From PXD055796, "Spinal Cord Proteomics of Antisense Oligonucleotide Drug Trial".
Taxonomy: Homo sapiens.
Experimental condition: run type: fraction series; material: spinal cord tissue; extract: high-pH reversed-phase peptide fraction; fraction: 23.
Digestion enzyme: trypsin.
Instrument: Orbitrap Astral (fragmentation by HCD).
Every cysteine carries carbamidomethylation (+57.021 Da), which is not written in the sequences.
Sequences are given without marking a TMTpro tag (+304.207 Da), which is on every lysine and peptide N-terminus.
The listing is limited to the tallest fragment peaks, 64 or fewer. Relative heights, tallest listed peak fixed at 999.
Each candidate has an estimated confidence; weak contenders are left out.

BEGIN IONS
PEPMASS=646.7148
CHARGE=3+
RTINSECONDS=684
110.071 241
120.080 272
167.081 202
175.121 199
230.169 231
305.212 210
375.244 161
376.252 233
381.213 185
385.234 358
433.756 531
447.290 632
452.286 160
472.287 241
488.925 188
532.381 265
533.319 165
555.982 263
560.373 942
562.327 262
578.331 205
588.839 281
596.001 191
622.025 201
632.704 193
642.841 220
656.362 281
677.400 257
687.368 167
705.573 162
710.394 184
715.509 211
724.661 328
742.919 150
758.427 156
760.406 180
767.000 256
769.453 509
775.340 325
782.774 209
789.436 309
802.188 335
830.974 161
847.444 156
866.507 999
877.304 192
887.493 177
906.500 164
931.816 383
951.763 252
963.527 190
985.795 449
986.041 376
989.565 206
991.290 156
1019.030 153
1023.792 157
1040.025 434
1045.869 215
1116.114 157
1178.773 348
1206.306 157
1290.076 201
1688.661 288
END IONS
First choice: AALPSLTNPPSLSPIR, strong, 90%
Mods: only the fixed ones; Protein match: Huntingtin (HTT, P42858); Neutral mass: 1937.123 Da; Residues whose order the peaks leave open: P4-N8, P10-L12, S13-I15
Assigned peaks: 175.121 y_1, 472.287 y_4, 769.453 y_7, 385.234 y_7^2+, 866.507 y_8, 433.756 y_8^2+, 376.252 b_1, 447.290 b_2, 560.373 b_3, 963.527 y_9-NH3, 588.839 y_11-H2O^2+, 532.381 a_3, 305.212 intact tag